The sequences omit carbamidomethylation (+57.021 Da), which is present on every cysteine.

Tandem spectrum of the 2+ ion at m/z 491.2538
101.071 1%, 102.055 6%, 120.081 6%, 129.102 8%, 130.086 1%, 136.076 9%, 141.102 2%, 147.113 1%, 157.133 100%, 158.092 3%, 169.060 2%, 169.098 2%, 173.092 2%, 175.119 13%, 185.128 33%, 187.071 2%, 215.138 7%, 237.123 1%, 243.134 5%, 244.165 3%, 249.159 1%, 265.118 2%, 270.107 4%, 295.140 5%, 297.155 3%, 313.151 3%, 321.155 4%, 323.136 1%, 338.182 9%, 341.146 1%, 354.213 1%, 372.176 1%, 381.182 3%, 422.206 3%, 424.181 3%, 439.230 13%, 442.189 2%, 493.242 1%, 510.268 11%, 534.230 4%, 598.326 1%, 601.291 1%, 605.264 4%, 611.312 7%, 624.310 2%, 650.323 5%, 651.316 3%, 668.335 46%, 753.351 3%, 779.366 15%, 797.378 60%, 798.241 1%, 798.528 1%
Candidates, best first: {"ALEGTATYR": "99%"}
Modifications: none
Elemental formula: C42H68N12O15
Calculated monoisotopic mass: 980.4927 Da
Precursor mass error: +0.3 ppm
Intensity explained: 84%
Cleavages seen: 7 of 8
Protein match: Heme-binding protein 1 (HEBP1, Q9NRV9)
Position in protein: 154-162
Fragment assignments: 102.055 immonium E | 136.076 immonium Y | 157.133 a2 | 158.092 y1-NH3 | 169.060 int. EG-H2O | 173.092 int. TA | 175.119 y1 | 185.128 b2 | 187.071 int. EG | 215.138 int. LE-CO | 237.123 int. TY-CO | 243.134 int. LE | 265.118 int. TY | 297.155 y5-H2O²⁺ | 321.155 y2-NH3 | 338.182 y2 | 422.206 y3-NH3 | 439.230 y3 | 493.242 y4-NH3 | 510.268 y4 | 611.312 y5 | 650.323 y6-H2O | 668.335 y6 | 779.366 y7-H2O | 797.378 y7

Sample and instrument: Origin (species): Homo sapiens. Sample details: run type: fraction series; strain: MHCC97H; material: cells; health: hepatocellular carcinoma; method: Q Exactive, data-dependent LC-MS/MS. The technique used to fragment the peptides was HCD.